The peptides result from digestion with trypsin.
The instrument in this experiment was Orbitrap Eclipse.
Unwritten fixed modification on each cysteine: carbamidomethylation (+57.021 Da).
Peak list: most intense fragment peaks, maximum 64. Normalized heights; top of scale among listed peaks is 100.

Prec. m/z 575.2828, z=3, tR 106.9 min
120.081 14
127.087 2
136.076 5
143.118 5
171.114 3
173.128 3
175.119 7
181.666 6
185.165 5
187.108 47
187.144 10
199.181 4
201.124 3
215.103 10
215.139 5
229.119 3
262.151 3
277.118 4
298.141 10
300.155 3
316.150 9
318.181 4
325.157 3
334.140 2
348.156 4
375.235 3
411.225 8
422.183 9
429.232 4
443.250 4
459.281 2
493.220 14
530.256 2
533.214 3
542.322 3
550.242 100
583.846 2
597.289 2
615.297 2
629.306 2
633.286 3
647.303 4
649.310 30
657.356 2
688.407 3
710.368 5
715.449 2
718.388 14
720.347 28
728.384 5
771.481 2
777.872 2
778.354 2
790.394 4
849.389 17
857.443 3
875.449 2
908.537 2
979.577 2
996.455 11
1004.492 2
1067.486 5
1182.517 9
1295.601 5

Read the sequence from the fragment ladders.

For precursor m/z 575.2828 and charge 3+: neutral mass 1722.827 Da.

The y ions, taken from the C-terminus, build up from water plus a proton (19.018):
y1 175.119: +156.101 = R
y2 262.151: +87.032 = S
y3 422.183: +160.032 = C(+57.02)
y4 493.220: +71.037 = A
y5 550.242: +57.022 = G
y6 649.310: +99.068 = V
y7 720.347: +71.037 = A
y8 849.389: +129.042 = E
y9 996.455: +147.066 = F
y10 1067.486: +71.031 = A
y11 1182.517: +115.031 = D
y12 1295.601: +113.084 = L/I
Delta mass, final y ion to intact peptide (MH+): 428.23 = residues not identified by this step

The b ions, taken from the N-terminus, build up from a proton (1.007):
b2 215.103: +214.096 = tentatively D + V, order unknown
b3 316.150: +101.047 = T
b4 429.232: +113.082 = L/I
b5 542.322: +113.090 = L/I
b6 657.356: +115.034 = D
b7 728.384: +71.028 = A
b8 875.449: +147.065 = F
b9 1004.492: +129.043 = E

Result: [214.096 Da]TLLDAFEAVGACSR, incomplete where a mass is shown. Any L could be I.

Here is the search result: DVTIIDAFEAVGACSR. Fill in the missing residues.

The gap of 214.096 is DV, calculated 214.095.
The peptide's calculated mass is 1722.825 Da.

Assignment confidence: 0.99
Explained peaks: 550.242: y5; 187.108: a2; 649.310: y6; 720.347: y7; 849.389: y8; 120.081: F immonium; 493.220: y4; 996.455: y9; 187.144: int. TI-CO; 298.141: b3-H2O; 215.103: b2; 316.150: b3; 1182.517: y11; 422.183: y3; 411.225: b4-H2O; 175.119: y1; 1295.601: y12; 1067.486: y10; 215.139: int. TI; 728.384: b7; 710.368: b7-H2O; 143.118: int. AV-CO; 348.156: int. AFE; 429.232: b4; 443.250: int. TIID; 277.118: int. FE; 325.157: y6++; 542.322: b5; 262.151: y2; 173.128: int. VT-CO; 201.124: int. VT; 533.214: y5-NH3; 229.119: int. ID; 300.155: int. IDA; 857.443: b8-H2O; 171.114: int. AV; 657.356: b6; 875.449: b8; 1004.492: b9; 334.140: int. DAF